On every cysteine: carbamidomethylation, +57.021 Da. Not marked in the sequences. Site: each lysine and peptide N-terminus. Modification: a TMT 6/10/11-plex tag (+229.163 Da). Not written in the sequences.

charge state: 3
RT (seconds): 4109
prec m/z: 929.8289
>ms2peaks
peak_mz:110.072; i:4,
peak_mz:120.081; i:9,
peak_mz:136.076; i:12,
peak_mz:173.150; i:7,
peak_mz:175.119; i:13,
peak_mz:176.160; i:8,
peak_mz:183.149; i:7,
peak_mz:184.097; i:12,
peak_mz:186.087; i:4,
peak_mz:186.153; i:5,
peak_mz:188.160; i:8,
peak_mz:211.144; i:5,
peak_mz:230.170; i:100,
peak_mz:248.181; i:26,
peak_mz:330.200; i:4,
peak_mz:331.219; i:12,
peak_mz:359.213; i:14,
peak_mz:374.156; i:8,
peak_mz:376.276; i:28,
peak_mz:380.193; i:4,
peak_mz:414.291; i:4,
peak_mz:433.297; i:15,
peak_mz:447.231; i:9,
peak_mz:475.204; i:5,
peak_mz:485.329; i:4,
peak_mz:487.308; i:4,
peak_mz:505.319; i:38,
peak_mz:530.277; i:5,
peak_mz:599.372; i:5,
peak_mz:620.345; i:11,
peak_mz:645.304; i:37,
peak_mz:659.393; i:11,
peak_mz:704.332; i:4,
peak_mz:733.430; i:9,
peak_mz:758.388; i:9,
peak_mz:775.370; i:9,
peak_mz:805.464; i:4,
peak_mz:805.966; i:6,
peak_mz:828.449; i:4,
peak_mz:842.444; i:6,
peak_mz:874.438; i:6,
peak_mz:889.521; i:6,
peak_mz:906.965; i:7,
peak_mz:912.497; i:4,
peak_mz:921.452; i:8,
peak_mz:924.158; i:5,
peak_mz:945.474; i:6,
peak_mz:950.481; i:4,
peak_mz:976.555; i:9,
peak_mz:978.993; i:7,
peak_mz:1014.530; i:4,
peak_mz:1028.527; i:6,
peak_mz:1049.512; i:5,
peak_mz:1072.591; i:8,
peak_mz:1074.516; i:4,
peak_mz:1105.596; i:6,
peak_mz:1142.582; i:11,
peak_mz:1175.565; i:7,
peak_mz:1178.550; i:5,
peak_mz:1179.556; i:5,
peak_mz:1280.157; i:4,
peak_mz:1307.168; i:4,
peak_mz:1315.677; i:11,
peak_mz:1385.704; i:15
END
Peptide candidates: {"EGNDLYQEFKESGVIDEK": "99%"}
Modifications: only the fixed ones; Elemental formula: C115[13C]12H198N25[15N]3O41; Bonds covered: 14 of 17; Species: Synechococcus elongatus; Neutral mass: 2786.465 Da
Interpreted peaks:
376.276,y1
505.319,y2
620.345,y3
733.430,y4
889.521,y6
976.555,y7
1105.596,y8
805.464,y10++
359.213,b1
530.277,b3
645.304,b4
758.388,b5
921.452,b6
1049.512,b7
1178.550,b8
487.308,y2-H2O
331.219,a1
924.158,p-NH3+++
120.081,imm(F)
136.076,imm(Y)
230.170,whole tag
805.966,y10++ isotope
1179.556,b8 isotope

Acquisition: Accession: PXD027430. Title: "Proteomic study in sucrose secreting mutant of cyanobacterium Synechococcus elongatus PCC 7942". organism=Synechococcus elongatus PCC 7942 = FACHB-805. Proteolysis was carried out with trypsin. The mass spectrometer was Q Exactive HF.